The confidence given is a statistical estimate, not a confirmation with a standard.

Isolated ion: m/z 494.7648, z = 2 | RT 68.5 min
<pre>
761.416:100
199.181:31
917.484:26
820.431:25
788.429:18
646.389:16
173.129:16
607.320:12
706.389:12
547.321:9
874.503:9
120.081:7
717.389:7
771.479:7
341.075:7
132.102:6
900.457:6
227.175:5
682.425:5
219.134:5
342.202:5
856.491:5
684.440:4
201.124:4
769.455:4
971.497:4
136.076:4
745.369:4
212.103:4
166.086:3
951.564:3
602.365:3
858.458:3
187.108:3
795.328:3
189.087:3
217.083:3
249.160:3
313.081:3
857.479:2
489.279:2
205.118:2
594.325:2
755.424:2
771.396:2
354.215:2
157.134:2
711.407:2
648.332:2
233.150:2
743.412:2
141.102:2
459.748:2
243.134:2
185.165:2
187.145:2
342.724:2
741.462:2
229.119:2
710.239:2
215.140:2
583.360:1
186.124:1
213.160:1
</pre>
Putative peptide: APNVLRDGF
Confidence in the match: 0.99
Modified residues: none
Intensity explained: 21%
Bond coverage: 5 of 8
Taxon: Homo sapiens
Measured neutral mass: 987.515 Da
Order not shown by the fragments: L5-G8
Fragment matches: 120.081: immonium F, 141.102: a2, 166.086: y1, 607.320: y5, 706.389: y6, 820.431: y7, 900.457: y8-NH3, 917.484: y8

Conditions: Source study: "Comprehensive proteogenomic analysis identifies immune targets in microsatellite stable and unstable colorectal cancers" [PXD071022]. Organism(s): Homo sapiens. Conditions of this sample: material: primary tumor tissue (colon); clinical group: colorectal adenocarcinoma; extract: HLA class I peptides (W6/32 immunoprecipitation). No protease was added before measurement. The spectra were recorded on Orbitrap Ascend.